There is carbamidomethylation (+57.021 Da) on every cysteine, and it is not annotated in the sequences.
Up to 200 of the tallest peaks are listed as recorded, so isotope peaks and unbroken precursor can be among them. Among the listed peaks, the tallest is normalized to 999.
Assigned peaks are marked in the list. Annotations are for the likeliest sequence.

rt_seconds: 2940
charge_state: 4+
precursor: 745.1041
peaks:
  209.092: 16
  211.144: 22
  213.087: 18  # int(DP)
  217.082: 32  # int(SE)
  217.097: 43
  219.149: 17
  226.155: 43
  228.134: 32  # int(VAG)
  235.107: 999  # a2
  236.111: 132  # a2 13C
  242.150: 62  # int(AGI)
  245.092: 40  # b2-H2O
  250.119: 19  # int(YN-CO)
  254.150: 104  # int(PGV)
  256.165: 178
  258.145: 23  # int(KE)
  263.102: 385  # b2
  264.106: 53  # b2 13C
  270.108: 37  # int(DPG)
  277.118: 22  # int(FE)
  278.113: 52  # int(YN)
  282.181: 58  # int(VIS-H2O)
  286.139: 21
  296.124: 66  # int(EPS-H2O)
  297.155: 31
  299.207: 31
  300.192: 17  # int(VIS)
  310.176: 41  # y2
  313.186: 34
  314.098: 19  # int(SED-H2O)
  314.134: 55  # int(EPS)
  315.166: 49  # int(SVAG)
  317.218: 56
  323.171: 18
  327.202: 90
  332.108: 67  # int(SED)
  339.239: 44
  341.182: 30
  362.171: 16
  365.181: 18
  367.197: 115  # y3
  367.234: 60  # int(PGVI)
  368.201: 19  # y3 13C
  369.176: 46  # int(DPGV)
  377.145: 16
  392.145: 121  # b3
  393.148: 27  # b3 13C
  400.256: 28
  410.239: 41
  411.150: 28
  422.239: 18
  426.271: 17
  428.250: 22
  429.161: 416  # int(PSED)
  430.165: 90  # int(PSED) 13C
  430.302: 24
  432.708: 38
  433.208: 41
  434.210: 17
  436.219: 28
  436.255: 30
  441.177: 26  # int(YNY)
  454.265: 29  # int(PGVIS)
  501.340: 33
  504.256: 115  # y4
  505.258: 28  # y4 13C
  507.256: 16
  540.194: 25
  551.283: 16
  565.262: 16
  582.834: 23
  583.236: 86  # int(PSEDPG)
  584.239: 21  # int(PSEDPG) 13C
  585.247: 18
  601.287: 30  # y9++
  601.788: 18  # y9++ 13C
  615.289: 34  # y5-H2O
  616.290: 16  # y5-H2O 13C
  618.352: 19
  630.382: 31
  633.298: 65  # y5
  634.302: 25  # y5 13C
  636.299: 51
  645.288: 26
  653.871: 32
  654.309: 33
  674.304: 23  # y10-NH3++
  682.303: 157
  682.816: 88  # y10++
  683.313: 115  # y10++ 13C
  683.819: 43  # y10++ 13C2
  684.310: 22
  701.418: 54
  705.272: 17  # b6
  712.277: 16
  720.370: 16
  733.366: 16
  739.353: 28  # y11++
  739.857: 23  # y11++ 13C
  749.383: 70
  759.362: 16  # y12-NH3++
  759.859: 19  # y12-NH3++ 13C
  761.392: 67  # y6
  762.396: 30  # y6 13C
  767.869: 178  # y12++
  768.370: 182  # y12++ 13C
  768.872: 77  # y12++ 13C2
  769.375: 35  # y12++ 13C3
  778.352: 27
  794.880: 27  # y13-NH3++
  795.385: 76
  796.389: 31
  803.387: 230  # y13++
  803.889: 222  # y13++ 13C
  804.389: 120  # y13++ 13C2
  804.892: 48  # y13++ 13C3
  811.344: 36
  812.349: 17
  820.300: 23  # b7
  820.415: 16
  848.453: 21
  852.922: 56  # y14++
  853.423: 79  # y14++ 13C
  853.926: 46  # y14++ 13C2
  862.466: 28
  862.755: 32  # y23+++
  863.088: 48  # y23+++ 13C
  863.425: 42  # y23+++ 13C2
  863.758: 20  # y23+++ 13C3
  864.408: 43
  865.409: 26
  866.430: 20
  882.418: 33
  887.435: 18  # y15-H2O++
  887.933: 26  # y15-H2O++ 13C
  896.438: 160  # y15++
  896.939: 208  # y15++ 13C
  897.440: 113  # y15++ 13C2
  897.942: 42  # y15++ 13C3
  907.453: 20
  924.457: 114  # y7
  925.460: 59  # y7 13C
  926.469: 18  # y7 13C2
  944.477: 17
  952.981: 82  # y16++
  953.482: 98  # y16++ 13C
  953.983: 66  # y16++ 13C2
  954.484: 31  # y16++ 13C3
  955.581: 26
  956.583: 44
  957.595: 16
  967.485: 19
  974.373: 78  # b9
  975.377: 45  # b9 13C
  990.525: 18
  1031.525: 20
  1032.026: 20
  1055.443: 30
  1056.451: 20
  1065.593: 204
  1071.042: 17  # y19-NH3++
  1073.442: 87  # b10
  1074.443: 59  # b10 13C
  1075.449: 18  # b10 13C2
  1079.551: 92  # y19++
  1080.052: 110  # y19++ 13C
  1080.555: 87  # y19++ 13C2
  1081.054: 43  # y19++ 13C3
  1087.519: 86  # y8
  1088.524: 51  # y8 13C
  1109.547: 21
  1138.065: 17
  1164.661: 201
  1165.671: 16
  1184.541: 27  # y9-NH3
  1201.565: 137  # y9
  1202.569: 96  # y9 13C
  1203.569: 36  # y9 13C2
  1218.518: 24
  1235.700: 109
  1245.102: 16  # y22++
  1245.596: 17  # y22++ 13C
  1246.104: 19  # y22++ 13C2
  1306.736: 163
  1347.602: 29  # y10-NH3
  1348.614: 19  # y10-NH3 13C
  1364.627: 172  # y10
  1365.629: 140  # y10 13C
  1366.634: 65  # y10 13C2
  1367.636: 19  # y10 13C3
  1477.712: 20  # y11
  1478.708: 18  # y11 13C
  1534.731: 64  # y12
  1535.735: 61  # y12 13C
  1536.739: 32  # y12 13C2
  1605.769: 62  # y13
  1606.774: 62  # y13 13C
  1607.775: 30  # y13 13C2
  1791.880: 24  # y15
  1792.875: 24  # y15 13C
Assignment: DFEPSEDPGVISVAGIYNYYKEHGYK
Estimated probability: 0.99
Not ruled out: none in contention
Formula: C137H193N31O44; Mass error: +1.9 ppm; Intensity explained: 74%; Protein match: Transaldolase (tal, B6ERE2); Position in protein: 193-218; Protein's organism: Aliivibrio salmonicida; Measured neutral mass: 2976.387 Da

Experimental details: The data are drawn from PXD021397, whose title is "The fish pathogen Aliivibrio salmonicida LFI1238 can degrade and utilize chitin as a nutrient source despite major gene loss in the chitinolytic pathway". Biological source: Aliivibrio salmonicida LFI1238. The sample: strain: LFI1238; medium: minimal medium with 1% beta-chitin as sole carbon source; time: mid-exponential phase. Protease for the digest: trypsin. Recorded with HCD fragmentation (instrument: Q Exactive).